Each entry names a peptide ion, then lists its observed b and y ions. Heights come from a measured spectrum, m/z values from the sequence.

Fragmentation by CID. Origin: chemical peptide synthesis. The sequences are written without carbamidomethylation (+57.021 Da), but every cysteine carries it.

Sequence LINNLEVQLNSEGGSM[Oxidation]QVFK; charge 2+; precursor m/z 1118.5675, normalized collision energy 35
455.261;13 b(4), 521.308;17 y(4), 568.345;11 b(5),
600.272;10 y(11)^2, 656.814;5 y(12)^2, 668.344;10 y(5),
697.388;4 b(6), 755.376;12 y(6), 770.377;6 y(14)^2,
796.456;14 b(7), 812.397;14 y(7), 869.419;58 y(8),
924.515;73 b(8), 948.462;4 y(17)^2, 998.461;39 y(9),
1005.483;23 y(18)^2, 1037.599;58 b(9), 1085.493;100 y(10),
1151.642;24 b(10), 1199.536;100 y(11), 1238.674;32 b(11),
1312.620;83 y(12), 1367.717;17 b(12), 1424.738;6 b(13),
1440.679;75 y(13), 1481.759;10 b(14), 1539.747;45 y(14),
1568.792;3 b(15), 1668.790;34 y(15), 1942.954;7 b(18)

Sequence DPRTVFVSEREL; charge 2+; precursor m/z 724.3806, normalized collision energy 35
213.087;1 b(2), 369.188;1 b(3), 408.224;1 b(7)^2,
417.246;1 y(3), 440.232;1 y(7)^2, 516.261;1 b(9)^2,
540.290;1 y(9)^2, 546.288;1 y(4), 569.304;1 b(5),
594.312;1 b(10)^2, 618.341;1 y(10)^2, 633.320;1 y(5),
658.833;1 b(11)^2, 666.867;100 y(11)^2, 716.373;1 b(6),
732.389;1 y(6), 815.441;1 b(7), 879.457;1 y(7),
902.473;1 b(8), 978.525;1 y(8), 1031.516;1 b(9),
1079.573;1 y(9), 1187.617;1 b(10), 1316.659;1 b(11)

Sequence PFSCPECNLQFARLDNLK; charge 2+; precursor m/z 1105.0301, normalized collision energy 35
332.160;2 b(3), 374.240;25 y(3), 489.267;10 y(4),
492.191;15 b(4), 589.244;2 b(5), 602.351;9 y(5),
609.354;2 y(10)^2, 666.375;2 y(11)^2, 718.286;9 b(6),
746.390;4 y(12)^2, 758.452;30 y(6), 804.358;6 b(13)^2,
810.912;2 y(13)^2, 829.489;27 y(7), 859.438;60 y(14)^2,
860.900;11 b(14)^2, 878.317;10 b(7), 918.414;28 b(15)^2,
939.453;45 y(15)^2, 975.435;43 b(16)^2, 976.557;63 y(8),
982.969;100 y(16)^2, 992.360;11 b(8), 1031.977;29 b(17)^2,
1217.700;24 y(10), 1233.503;8 b(10), 1331.743;20 y(11),
1380.571;8 b(11), 1451.608;7 b(12), 1491.774;30 y(12),
1607.709;17 b(13), 1620.816;7 y(13), 1717.869;69 y(14),
1720.793;10 b(14), 1835.820;55 b(15), 1877.900;2 y(15),
1949.863;4 b(16), 1964.932;3 y(16)

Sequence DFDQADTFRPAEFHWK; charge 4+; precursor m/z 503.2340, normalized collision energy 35
147.113;1 y(1), 157.422;1 y(3)^3, 167.100;1 y(2)^2,
249.459;1 y(5)^3, 263.103;8 b(2), 273.138;1 y(6)^3,
309.163;2 y(4)^2, 333.192;1 y(2), 357.523;1 y(8)^3,
373.685;1 y(5)^2, 378.130;2 b(3), 406.545;1 y(9)^3,
409.203;1 y(6)^2, 440.228;3 y(10)^3, 457.730;1 y(7)^2,
470.251;1 y(3), 478.570;4 y(11)^3, 535.780;1 y(8)^2,
544.935;11 y(13)^3, 548.738;1 b(9)^2, 559.915;1 b(14)^3,
583.278;100 y(14)^3, 597.265;1 b(10)^2, 609.314;2 y(9)^2,
617.319;1 y(4), 621.941;1 b(15)^3, 632.301;1 y(15)^3,
632.783;1 b(11)^2, 659.838;5 y(10)^2, 692.252;1 b(6),
697.305;1 b(12)^2, 746.362;1 y(5), 752.870;16 y(12)^2,
793.300;1 b(7), 817.399;1 y(6), 874.413;1 y(14)^2,
914.452;1 y(7), 940.368;1 b(8), 1096.469;1 b(9)

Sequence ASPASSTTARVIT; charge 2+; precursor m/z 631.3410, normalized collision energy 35
233.150;4 y(2), 256.129;1 b(3), 327.166;1 b(4),
332.218;1 y(3), 414.198;1 b(5), 465.736;7 b(10)^2,
468.261;1 y(9)^2, 488.319;5 y(4), 501.230;4 b(6),
515.270;38 b(11)^2, 552.306;50 y(11)^2, 559.356;4 y(5),
571.812;100 b(12)^2, 595.822;1 y(12)^2, 602.278;4 b(7),
660.404;3 y(6), 703.326;1 b(8), 761.452;3 y(7),
774.363;2 b(9), 848.484;3 y(8), 930.464;8 b(10),
935.516;3 y(9), 1006.553;1 y(10), 1029.532;26 b(11),
1103.605;1 y(11), 1142.616;1 b(12)

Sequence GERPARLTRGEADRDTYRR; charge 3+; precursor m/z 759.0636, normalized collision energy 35
298.169;1 y(4)^2, 331.220;1 y(2), 343.172;6 b(3),
355.683;2 y(5)^2, 433.733;13 y(6)^2, 440.225;1 b(4),
491.247;1 y(7)^2, 494.283;2 y(3), 511.262;2 b(5),
519.302;10 b(9)^2, 526.765;3 y(8)^2, 547.812;22 b(10)^2,
595.331;31 y(4), 612.334;23 b(11)^2, 667.363;9 b(6),
697.848;14 y(11)^2, 705.366;100 b(13)^2, 710.358;23 y(5),
748.372;36 y(12)^2, 780.448;1 b(7), 783.416;31 b(14)^2,
840.930;29 b(15)^2, 866.459;29 y(6), 881.495;2 b(8),
891.454;3 b(16)^2, 918.483;3 y(15)^2, 967.009;7 y(16)^2,
981.486;4 y(7), 1037.596;4 b(9), 1051.036;78 b(18)^2,
1094.618;10 b(10), 1181.566;2 y(9), 1223.660;3 b(11),
1238.587;2 y(10), 1294.698;1 b(12), 1394.688;1 y(11),
1409.724;10 b(13)

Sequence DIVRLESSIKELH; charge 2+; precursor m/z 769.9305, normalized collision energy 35
229.118;3 b(2), 269.161;23 y(2), 328.187;3 b(3),
398.203;16 y(3), 407.227;2 y(7)^2, 484.288;15 b(4),
507.285;1 b(9)^2, 526.298;21 y(4), 528.290;5 y(9)^2,
571.332;46 b(10)^2, 597.372;13 b(5), 606.341;8 y(10)^2,
635.854;46 b(11)^2, 639.382;11 y(5), 655.875;16 y(11)^2,
692.396;100 b(12)^2, 712.417;36 y(12)^2, 726.414;66 y(6),
813.446;29 y(7), 900.479;27 b(8), 942.489;38 y(8),
1013.563;85 b(9), 1055.573;8 y(9), 1141.658;61 b(10),
1211.674;4 y(10), 1270.700;58 b(11), 1310.743;1 y(11),
1383.784;83 b(12)

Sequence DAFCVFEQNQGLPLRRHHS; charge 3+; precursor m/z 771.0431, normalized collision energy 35
243.109;1 y(2), 268.638;1 y(4)^2, 334.140;3 b(3),
380.168;1 y(3), 403.231;3 y(6)^2, 451.757;8 y(7)^2,
494.170;4 b(4), 508.299;1 y(8)^2, 536.810;3 y(9)^2,
593.239;4 b(5), 657.861;9 y(11)^2, 692.370;1 y(5),
721.890;18 y(12)^2, 740.307;3 b(6), 786.411;13 y(13)^2,
805.454;1 y(6), 859.945;100 y(14)^2, 869.350;2 b(7),
902.507;1 y(7), 909.480;49 y(15)^2, 966.481;1 b(16)^2,
989.495;48 y(16)^2, 997.408;1 b(8), 1015.591;1 y(8),
1035.010;4 b(17)^2, 1063.029;9 y(17)^2, 1072.612;1 y(9),
1098.548;1 y(18)^2, 1103.540;1 b(18)^2, 1111.451;1 b(9),
1200.671;1 y(10), 1239.510;1 b(10), 1296.531;1 b(11),
1314.714;1 y(11), 1409.615;1 b(12), 1619.752;1 b(14)

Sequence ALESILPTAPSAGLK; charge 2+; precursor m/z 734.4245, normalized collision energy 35
260.197;1 y(2), 314.171;2 b(3), 317.218;1 y(3),
322.192;1 y(7)^2, 388.255;1 y(4), 401.203;1 b(4),
421.243;1 y(9)^2, 475.287;1 y(5), 514.287;12 b(5),
572.340;8 y(6), 577.843;1 y(12)^2, 627.371;30 b(6),
642.364;2 y(13)^2, 643.377;2 y(7), 698.906;1 y(14)^2,
724.424;1 b(7), 744.425;1 y(8), 825.472;1 b(8),
841.478;100 y(9), 896.509;4 b(9), 954.562;46 y(10),
993.562;1 b(10), 1067.646;2 y(11), 1080.594;1 b(11),
1151.631;1 b(12), 1154.678;2 y(12), 1208.652;1 b(13),
1283.721;1 y(13), 1321.736;1 b(14)

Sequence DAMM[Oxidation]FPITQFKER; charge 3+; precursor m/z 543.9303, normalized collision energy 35
175.119;8 y(1), 187.071;10 b(2), 216.632;2 y(3)^2,
290.166;1 y(4)^2, 304.162;2 y(2), 318.112;10 b(3),
354.195;3 y(5)^2, 404.719;9 y(6)^2, 432.257;4 y(3),
461.261;5 y(7)^2, 465.147;19 b(4), 509.788;74 y(8)^2,
579.325;6 y(4), 583.322;88 y(9)^2, 612.216;13 b(5),
656.840;92 y(10)^2, 663.815;7 b(11)^2, 707.383;9 y(5),
709.268;5 b(6), 722.360;100 y(11)^2, 808.431;1 y(6),
822.352;1 b(7), 921.515;1 y(7), 923.400;1 b(8),
1018.568;1 y(8), 1051.459;1 b(9), 1165.636;1 y(9),
1198.527;1 b(10)

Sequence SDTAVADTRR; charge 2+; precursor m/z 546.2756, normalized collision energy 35
175.119;7 y(1), 203.066;1 b(2), 304.114;3 b(3),
309.670;2 y(5)^2, 331.220;1 y(2), 359.204;3 y(6)^2,
375.151;7 b(4), 394.722;2 y(7)^2, 432.268;32 y(3),
445.246;100 y(8)^2, 459.220;1 b(9)^2, 474.219;7 b(5),
502.760;1 y(9)^2, 618.332;5 y(5), 660.284;7 b(7),
717.400;2 y(6), 761.331;1 b(8), 788.437;1 y(7),
889.485;1 y(8), 917.432;10 b(9)